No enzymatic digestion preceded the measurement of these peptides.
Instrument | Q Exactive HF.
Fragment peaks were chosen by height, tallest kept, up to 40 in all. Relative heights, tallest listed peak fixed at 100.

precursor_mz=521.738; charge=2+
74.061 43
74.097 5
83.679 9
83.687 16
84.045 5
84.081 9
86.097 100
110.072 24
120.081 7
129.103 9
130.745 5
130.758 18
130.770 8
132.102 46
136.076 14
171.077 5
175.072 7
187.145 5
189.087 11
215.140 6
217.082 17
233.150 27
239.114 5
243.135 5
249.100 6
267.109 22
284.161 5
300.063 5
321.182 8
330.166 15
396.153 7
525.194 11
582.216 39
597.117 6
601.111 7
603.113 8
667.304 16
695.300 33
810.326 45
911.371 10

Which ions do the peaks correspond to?
y1 132.102; y2 233.150; b2 267.109; b3 396.153; b4 525.194; b5 582.216; b6 695.300; b7 810.326; b8 911.371; y2-H2O 215.140; y3-H2O 330.166; b2-H2O 249.100; a2 239.114; a6 667.304; internal DT-CO 189.087; internal DT 217.082; imm T 74.061; imm E-H2O 84.045; imm L/I 86.097; imm H 110.072

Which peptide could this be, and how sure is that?
- HEEEGIDTL (almost certain)

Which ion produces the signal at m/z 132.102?
The peak at m/z 132.102 is y1: the last residue (L), charge 1+.

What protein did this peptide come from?
CCR4-NOT transcription complex subunit 8 (CNOT8, Q9UFF9), residues 126 to 134.

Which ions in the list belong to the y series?
y1 and y2.